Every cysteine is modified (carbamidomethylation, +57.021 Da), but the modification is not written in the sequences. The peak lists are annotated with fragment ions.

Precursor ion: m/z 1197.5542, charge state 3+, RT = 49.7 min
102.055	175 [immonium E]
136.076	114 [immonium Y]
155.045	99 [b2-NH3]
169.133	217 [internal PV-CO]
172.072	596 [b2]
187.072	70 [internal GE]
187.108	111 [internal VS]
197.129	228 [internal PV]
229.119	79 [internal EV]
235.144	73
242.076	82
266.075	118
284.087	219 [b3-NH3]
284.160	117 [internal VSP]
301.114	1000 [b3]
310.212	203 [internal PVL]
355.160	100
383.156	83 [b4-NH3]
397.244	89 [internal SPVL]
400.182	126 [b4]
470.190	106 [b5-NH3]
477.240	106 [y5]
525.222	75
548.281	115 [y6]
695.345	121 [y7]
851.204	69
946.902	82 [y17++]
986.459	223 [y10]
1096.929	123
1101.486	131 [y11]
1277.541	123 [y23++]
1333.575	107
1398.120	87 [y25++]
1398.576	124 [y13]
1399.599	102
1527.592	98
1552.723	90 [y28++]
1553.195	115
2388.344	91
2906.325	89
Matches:
1. NGEVSPVLLQYVVGDQTTYECHDGYAFAGSASR, 90%
PTMs: only the fixed ones | Chemical formula: C156H232N42O54S | Backbone bonds with an ion: 13 of 32

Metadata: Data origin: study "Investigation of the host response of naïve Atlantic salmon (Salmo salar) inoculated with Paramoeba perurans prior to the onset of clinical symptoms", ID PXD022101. Taxonomy: Salmo salar. Conditions of this sample: material: blood serum. Proteins were proteolysed with trypsin. MS instrument: Q Exactive | fragmentation: HCD.